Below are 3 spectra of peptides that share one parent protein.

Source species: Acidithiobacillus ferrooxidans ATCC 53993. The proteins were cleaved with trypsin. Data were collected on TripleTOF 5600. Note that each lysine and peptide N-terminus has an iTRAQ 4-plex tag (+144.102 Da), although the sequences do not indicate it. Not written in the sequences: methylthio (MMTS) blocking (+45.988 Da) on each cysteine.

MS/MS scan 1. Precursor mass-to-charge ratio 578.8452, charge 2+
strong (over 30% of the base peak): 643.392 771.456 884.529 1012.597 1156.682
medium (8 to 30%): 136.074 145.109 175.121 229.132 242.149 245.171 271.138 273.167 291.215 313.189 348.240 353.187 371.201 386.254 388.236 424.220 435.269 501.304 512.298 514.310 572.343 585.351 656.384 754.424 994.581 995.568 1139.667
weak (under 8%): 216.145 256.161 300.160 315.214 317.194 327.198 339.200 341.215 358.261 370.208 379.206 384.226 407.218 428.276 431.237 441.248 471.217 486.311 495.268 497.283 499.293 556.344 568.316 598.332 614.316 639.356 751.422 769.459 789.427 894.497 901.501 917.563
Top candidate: QLQAAIAAAR
Probability correct: 99%
Assigned peaks: {"intact tag": 145.109, "y1": 175.121, "y2-NH3": 229.132, "internal LQ": 242.149, "a1": 245.171, "internal QAA": 271.138, "b1": 273.167, "internal LQA": 313.189, "y3": 317.194, "a2": 358.261, "y4-NH3": 371.201, "internal LQAA": 384.226, "b2": 386.254, "y4": 388.236, "a3": 486.311, "b3-NH3": 497.283, "b3": 514.310, "b4-NH3": 568.316, "y6": 572.343, "b4": 585.351, "b5-NH3": 639.356, "y7": 643.392, "b5": 656.384, "y8-NH3": 754.424, "b6": 769.459, "y8": 771.456, "y9": 884.529}

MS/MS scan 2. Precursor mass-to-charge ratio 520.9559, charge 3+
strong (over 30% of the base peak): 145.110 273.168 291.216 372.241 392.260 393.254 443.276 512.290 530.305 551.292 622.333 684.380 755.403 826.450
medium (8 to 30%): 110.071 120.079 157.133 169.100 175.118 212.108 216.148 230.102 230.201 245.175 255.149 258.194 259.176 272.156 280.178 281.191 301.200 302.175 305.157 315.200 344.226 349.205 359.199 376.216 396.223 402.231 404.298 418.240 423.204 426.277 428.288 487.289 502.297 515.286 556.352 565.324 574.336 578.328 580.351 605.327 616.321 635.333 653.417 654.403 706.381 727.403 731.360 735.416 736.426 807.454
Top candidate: QVASPGAALAGTAFR
Probability correct: 99%
Assigned peaks: {"imm F": 120.079, "intact tag": 145.110, "y1": 175.118, "a1": 245.175, "b1": 273.168, "y2-NH3": 305.157, "y7-H2O^2": 359.199, "b2": 372.241, "b3": 443.276, "b4-H2O": 512.290, "precursor-NH3^3": 515.286, "b4": 530.305, "y5": 551.292, "y6": 622.333, "b6": 684.380, "y7": 735.416, "b7": 755.403, "b8": 826.450}

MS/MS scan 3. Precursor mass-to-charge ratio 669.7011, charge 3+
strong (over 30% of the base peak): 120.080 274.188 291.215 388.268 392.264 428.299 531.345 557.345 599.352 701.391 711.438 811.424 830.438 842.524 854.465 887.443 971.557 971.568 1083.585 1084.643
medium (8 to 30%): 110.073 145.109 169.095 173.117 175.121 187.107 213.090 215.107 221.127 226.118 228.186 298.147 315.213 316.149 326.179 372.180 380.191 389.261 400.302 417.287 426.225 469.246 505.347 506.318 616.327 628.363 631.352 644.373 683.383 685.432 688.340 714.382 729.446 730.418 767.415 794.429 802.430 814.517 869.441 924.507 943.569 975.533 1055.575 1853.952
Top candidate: LGLESGEGPVLPDLPDVR
Probability correct: 99%
Assigned peaks: {"intact tag": 145.109, "y1": 175.121, "y2": 274.188, "b2": 315.213, "a3": 400.302, "b3": 428.299, "y4-NH3": 469.246, "b4": 557.345, "y5": 599.352, "b5": 644.373, "b6-H2O": 683.383, "b6": 701.391, "y6": 714.382, "y7": 811.424, "b7": 830.438, "b8-H2O": 869.441, "b8": 887.443, "y8": 924.507, "b10": 1083.585}

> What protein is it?
DNA mismatch repair protein MutS (DN052_03920, A0A2W1K5K1).

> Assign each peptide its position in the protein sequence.
QLQAAIAAAR (44-53), LGLESGEGPVLPDLPDVR (54-71), QVASPGAALAGTAFR (76-90).

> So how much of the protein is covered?
The peptides cover 43 of the 512 residues, i.e. 8%.